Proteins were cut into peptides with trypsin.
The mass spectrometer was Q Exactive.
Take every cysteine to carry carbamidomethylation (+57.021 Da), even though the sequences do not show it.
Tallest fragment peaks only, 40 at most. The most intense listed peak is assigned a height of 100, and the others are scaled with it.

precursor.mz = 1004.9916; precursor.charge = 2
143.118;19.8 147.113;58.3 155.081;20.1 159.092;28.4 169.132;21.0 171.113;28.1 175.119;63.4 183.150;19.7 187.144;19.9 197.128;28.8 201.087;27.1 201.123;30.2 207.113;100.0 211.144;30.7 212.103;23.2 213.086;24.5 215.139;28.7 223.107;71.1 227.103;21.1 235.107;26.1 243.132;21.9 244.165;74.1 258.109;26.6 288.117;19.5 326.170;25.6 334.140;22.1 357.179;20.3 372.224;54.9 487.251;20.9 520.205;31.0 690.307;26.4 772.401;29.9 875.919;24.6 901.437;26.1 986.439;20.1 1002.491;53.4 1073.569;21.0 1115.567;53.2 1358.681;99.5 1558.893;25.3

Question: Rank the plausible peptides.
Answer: SYTEGIGWLTEWVDGAPK
Posterior probability: 99%

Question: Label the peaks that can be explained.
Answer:
internal GI-CO	143.118
y1	147.113
imm W	159.092
internal GI	171.113
internal LT-CO	187.144
internal LT-H2O	197.128
internal LT	215.139
a2	223.107
y2	244.165
internal TEG	288.117
b3-H2O	334.140
internal EGIG	357.179
y4	372.224
y5	487.251
b5-H2O	520.205
b7-H2O	690.307
y7	772.401
y8	901.437
y9	1002.491
y10	1115.567
y12	1358.681